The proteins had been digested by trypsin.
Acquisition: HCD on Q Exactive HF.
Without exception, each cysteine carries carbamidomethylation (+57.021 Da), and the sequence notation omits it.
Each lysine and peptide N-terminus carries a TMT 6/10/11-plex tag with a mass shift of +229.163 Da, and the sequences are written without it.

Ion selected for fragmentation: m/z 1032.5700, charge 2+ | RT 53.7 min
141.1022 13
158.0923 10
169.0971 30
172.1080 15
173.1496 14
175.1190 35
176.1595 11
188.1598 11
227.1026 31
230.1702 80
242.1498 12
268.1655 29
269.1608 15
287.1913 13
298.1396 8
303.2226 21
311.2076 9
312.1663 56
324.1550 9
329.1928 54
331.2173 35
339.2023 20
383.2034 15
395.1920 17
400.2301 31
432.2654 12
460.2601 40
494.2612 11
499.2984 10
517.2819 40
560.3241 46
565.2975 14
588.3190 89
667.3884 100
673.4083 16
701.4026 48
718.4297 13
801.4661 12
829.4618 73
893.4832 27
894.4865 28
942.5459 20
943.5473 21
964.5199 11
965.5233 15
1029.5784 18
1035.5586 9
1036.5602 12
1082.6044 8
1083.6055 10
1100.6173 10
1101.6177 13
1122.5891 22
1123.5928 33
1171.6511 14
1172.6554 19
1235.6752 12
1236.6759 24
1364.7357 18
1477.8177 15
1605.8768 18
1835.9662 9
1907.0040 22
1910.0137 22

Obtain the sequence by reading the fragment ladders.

The precursor has m/z 1032.5700 and charge 2+, which gives a neutral mass of 2063.125 Da.

For the y series, read from the C-terminus and start from water plus a proton (19.018):
y1 175.1190: +156.1012 = R
y3 329.1928: +154.0738 = a gap that could be G + P
y4 400.2301: +71.0373 = A
y5 499.2984: +99.0683 = V
y7 667.3884: +168.0900 = a gap that could be A + P
y9 893.4832: +226.0948 = a gap that could be E + P
y10 964.5199: +71.0367 = A
y11 1035.5586: +71.0387 = A
y12 1122.5891: +87.0305 = S
y13 1235.6752: +113.0861 = L/I
Beyond the last y ion, up to the whole peptide (MH+): 828.46 = a gap of unknown composition

Start at 1.007 (a proton) and follow the b series from the N-terminus:
b1 331.2173: +330.2100 = T with the terminal +229.16
b2 460.2601: +129.0428 = E
b3 517.2819: +57.0218 = G
b4 588.3190: +71.0371 = A
b5 701.4026: +113.0836 = L/I
b6 829.4618: +128.0592 = Q
b7 942.5459: +113.0841 = L/I
b8 1029.5784: +87.0325 = S
b9 1100.6173: +71.0389 = A
b10 1171.6511: +71.0338 = A

So far the sequence reads TEGALQLSAA[226.0948][168.0900]VA[154.0738]R, with masses in place of the unread parts. Leu and Ile weigh the same, so both are written L.

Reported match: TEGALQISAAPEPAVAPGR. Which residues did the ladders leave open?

Gap 226.0948 -> PE (226.095)
Gap 168.0900 -> PA (168.090)
Gap 154.0738 -> PG (154.074)
The peptide's calculated mass is 2063.121 Da.

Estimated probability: 0.99
Fragment matches: {"internal AP-28": 141.1022, "y1-17": 158.0923, "internal AP": 169.0971, "y1": 175.1190, "internal PE": 227.1026, "whole tag": 230.1702, "internal LQ": 242.1498, "internal PAV": 268.1655, "internal APE": 298.1396, "a1": 303.2226, "y3-17": 312.1663, "internal PEP": 324.1550, "y3": 329.1928, "b1": 331.2173, "internal PAVA": 339.2023, "y4-17": 383.2034, "internal APEP": 395.1920, "y4": 400.2301, "a2": 432.2654, "b2": 460.2601, "internal PEPAV": 494.2612, "y5": 499.2984, "b3": 517.2819, "a4": 560.3241, "internal PEPAVA": 565.2975, "b4": 588.3190, "y7": 667.3884, "a5": 673.4083, "b5": 701.4026, "a6": 801.4661, "b6": 829.4618, "y9": 893.4832, "y9 M+1": 894.4865, "b7": 942.5459, "b7 M+1": 943.5473, "y10": 964.5199, "b8": 1029.5784, "y11": 1035.5586, "y11 M+1": 1036.5602, "b9-18": 1082.6044, "b9-18 M+1": 1083.6055, "b9": 1100.6173, "b9 M+1": 1101.6177, "y12": 1122.5891, "b10": 1171.6511, "b10 M+1": 1172.6554, "y13": 1235.6752}